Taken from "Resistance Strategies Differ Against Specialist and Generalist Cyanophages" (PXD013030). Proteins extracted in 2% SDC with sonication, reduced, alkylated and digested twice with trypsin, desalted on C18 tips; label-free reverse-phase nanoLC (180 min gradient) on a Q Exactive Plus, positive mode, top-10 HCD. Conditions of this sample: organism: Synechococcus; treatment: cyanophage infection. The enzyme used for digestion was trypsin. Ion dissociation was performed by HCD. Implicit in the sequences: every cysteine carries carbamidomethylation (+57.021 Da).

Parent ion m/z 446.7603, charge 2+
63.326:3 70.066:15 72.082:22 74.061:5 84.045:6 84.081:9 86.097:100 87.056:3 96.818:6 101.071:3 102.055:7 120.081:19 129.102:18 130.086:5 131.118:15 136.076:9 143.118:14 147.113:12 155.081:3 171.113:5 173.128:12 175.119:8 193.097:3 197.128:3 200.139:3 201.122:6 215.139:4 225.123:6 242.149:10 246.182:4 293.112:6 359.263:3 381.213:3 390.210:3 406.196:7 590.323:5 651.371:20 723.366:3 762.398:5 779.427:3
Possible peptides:
#1 LQYELVK, probability 99%
Molecular formula: C42H69N9O12; Monoisotopic mass: 891.5066 Da; Precursor error: -0.6 ppm; Explained intensity: 65%; Cleavages seen: 5 of 6; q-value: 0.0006; Neutral mass: 891.506 Da
Peak labels: imm. V (72.082), imm. E-H2O (84.045), imm. K-NH3 (84.081), imm. L/I (86.097), imm. Q (101.071), imm. E (102.055), y1-H2O (129.102), y1-NH3 (130.086), imm. Y (136.076), y1 (147.113), b2-NH3 (225.123), b2 (242.149), y2 (246.182), YE internal (293.112), y3 (359.263), y6-H2O++ (381.213), YEL internal (406.196), y5 (651.371), y6-NH3 (762.398), y6 (779.427)